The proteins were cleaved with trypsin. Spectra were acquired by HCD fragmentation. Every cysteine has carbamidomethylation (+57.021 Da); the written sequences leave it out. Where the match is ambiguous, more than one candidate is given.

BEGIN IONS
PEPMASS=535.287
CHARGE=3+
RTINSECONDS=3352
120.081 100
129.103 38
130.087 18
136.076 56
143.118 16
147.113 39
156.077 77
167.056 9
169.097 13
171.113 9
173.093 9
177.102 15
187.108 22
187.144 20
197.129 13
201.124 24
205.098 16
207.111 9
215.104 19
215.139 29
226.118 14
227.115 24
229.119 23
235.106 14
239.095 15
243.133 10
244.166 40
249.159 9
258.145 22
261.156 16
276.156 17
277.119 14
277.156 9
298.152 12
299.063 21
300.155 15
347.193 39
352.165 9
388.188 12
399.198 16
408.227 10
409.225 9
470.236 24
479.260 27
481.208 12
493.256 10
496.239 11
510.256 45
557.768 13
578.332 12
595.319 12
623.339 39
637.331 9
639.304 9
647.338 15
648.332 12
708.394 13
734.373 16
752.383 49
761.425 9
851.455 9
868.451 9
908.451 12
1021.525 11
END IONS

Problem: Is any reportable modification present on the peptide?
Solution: Modifications to report: none.

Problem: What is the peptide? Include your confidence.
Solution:
1) VDLGTHIDGLIATAAH	secure

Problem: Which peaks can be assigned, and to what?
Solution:
156.077 y1
187.108 a2
215.104 b2
227.115 y2
298.152 y3
399.198 y4
470.236 y5
868.451 y9
908.451 b9
1021.525 b10

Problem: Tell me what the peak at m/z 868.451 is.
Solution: m/z 868.451 is labelled y9, which refers to the last 9 residues (DGLIATAAH), charge 1+.

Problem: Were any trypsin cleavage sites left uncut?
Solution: None.